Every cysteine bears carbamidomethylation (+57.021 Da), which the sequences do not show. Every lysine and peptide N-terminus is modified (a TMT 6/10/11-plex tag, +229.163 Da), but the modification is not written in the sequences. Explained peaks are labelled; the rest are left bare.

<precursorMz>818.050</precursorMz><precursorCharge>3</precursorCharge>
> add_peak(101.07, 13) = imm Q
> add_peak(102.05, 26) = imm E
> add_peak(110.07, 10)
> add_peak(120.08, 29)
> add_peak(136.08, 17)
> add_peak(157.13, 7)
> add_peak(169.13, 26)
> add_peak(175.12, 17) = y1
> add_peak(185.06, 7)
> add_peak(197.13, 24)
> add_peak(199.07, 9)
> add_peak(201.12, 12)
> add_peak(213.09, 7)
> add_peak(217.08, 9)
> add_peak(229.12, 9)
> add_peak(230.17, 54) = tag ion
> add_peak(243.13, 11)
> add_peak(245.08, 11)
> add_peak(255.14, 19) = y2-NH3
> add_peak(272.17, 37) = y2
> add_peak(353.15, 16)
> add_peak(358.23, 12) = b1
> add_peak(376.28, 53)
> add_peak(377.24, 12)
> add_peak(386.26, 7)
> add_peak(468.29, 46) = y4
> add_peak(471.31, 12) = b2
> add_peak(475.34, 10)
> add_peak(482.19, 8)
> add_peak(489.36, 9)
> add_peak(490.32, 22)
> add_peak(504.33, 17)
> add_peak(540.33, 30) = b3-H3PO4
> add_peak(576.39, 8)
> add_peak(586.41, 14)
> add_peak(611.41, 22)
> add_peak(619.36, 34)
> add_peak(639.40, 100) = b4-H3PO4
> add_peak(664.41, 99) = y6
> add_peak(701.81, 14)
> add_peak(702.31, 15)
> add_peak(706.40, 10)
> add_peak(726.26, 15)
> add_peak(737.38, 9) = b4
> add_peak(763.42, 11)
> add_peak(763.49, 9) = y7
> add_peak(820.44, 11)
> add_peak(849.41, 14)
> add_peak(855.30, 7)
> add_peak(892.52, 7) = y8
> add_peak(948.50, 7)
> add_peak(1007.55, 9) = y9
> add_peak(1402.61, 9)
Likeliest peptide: QLS[Phospho]VPAS[Phospho]DEEDEVPVPVPR
Assignment confidence: confident
Other contenders: none close
Chemical formula: C97[13C]4H165N24[15N]O41P2; Cleavages seen: 10 of 18; Taxon: Rattus norvegicus; Measured neutral mass: 2451.128 Da; Residues the ladder does not order: S3-V4, P5-E10, P14-V15, P16-V17

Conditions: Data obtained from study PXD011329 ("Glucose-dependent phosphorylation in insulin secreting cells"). Sample organism: Rattus norvegicus. Recorded for this sample: strain: INS-1E; material: cell lysate; medium: Krebs-Ringer bicarbonate HEPES buffer; extract: TiO2 phosphopeptide-enriched; multiplexed conditions: high glucose 16.7 mM and low glucose 2.5 mM at 5, 30 and 60 min. Proteolysis: trypsin. Spectra from LTQ Orbitrap Elite.